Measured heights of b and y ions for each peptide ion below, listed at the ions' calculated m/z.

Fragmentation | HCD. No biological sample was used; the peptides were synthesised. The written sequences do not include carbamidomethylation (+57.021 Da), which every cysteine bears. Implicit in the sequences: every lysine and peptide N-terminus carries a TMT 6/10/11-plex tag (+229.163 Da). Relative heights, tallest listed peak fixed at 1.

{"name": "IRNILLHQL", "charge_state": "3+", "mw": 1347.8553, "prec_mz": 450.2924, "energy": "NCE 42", "m_z": [132.1019,250.1813,260.1605,307.2028,343.2543,363.7448,397.2194,420.2869,476.8289,499.3554,545.3583,613.3983,726.4824,839.5665,952.6505], "rel": [0.16,0.12,0.02,0.46,0.08,0.52,0.03,1.00,0.43,0.05,0.03,0.07,0.16,0.32,0.13], "ion": ["y1","b2(2+)","y2","b3(2+)","b1","b4(2+)","y3","b5(2+)","b6(2+)","b2","b7(2+)","b3","b4","b5","b6"]}

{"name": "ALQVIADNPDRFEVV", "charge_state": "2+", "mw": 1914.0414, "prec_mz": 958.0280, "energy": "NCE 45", "m_z": [118.0863,217.1547,301.2073,414.2914,542.3500,641.4184,649.3668,754.5024,764.3937,825.5396,861.4465,940.5665,975.4894,1054.6094,1090.5164,1274.6376,1373.7059], "rel": [0.01,0.03,1.00,0.51,0.76,0.37,0.26,0.11,0.01,0.03,0.05,0.09,0.17,0.03,0.01,0.02,0.02], "ion": ["y1","y2","b1","b2","b3","b4","y5","b5","y6","b6","y7","b7","y8","b8","y9","y11","y12"]}

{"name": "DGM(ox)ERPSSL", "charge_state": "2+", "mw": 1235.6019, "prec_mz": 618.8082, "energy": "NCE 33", "m_z": [219.1339,345.1971,402.2186,403.2187,417.7025,418.2025,509.7449,549.2540,553.2609,559.3198,678.2966,688.3624,892.4193,1018.4825], "rel": [0.04,1.00,0.01,0.12,0.18,0.06,0.02,0.02,0.07,0.08,0.04,0.03,0.35,0.03], "ion": ["y2","b1","b2","y4","b5(2+)","y7(2+)","b7(2+)","b3","b8(2+)","y5","b4","y6","y8","b7"]}

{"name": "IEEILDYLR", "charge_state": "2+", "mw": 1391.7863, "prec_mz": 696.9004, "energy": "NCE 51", "m_z": [175.1190,288.2030,343.2543,451.2664,461.2556,472.2969,566.2933,601.3395,679.3774,714.4235,792.4614,827.5076,921.5040,942.5345], "rel": [1.00,0.10,0.32,0.47,0.01,0.50,0.04,0.94,0.02,0.24,0.03,0.04,0.01,0.12], "ion": ["y1","y2","b1","y3","y7(2+)","b2","y4","b3","y5","b4","y6","b5","y7","b6"]}

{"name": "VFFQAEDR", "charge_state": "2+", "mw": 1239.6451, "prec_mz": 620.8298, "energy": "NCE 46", "m_z": [175.1190,290.1459,329.2386,419.1885,476.3070,490.2256,618.2842,623.3754,751.4340,765.3526,822.4711,912.4210], "rel": [1.00,0.28,0.51,0.04,0.59,0.07,0.03,0.25,0.13,0.06,0.02,0.08], "ion": ["y1","y2","b1","y3","b2","y4","y5","b3","b4","y6","b5","y7"]}